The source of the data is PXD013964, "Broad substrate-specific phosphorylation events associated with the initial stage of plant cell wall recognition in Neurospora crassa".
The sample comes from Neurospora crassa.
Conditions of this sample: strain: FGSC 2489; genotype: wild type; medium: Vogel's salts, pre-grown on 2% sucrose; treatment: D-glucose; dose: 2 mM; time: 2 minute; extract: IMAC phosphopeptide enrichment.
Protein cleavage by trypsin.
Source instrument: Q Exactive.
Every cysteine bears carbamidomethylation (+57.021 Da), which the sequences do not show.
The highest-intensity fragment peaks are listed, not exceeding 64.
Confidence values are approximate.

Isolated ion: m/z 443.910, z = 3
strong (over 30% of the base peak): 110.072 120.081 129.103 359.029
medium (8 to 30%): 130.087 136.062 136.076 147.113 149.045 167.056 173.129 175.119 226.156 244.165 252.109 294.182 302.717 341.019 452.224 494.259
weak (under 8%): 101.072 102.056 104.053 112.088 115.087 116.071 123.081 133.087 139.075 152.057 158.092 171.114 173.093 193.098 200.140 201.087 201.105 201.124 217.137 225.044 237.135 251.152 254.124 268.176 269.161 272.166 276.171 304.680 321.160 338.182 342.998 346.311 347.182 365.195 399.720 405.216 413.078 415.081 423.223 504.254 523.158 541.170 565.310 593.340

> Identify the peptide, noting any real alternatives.
1. TVHNIATVAEFK | 0.99

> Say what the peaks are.
129.10 (y1-H2O) | 120.08 (imm. F) | 110.07 (imm. H) | 173.13 (a2) | 294.18 (y2) | 147.11 (y1) | 494.26 (y4) | 130.09 (y1-NH3) | 452.22 (b4) | 201.12 (b2) | 565.31 (b5) | 338.18 (b3) | 365.20 (int. HNI) | 405.22 (y3-H2O) | 276.17 (y2-H2O) | 102.06 (imm. E) | 423.22 (y3)